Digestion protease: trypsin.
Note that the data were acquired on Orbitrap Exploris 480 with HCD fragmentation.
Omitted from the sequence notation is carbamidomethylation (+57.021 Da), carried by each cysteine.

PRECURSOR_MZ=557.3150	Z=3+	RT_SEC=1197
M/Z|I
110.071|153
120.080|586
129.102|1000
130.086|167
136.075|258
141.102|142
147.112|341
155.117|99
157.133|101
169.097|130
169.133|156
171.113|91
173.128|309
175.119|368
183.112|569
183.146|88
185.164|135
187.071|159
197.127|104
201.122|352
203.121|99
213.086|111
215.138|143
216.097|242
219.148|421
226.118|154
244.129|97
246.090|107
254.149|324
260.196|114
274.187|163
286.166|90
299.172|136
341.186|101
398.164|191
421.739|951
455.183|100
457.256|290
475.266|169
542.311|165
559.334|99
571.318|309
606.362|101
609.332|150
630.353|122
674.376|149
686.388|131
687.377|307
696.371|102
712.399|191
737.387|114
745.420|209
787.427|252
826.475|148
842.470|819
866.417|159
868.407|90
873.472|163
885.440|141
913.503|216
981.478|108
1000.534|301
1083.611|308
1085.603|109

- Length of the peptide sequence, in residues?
  Number of residues: 15.

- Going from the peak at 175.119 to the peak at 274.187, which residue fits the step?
  Subtraction gives 99.068, which matches the residue mass of valine (V) (99.068).

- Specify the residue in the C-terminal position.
  Arginine [R].

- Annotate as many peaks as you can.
  175.119 y(1), 274.187 y(2), 571.318 y(5), 286.166 y(5)(2+), 873.472 y(8), 1083.611 y(10), 542.311 y(10)(2+), 606.362 y(11)(2+), 712.399 y(13)(2+), 475.266 y(13)(3+), 219.148 a(2), 120.080 imm. F

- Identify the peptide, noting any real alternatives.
  1. VFPDKPISSKPAEVR (firm, 99%)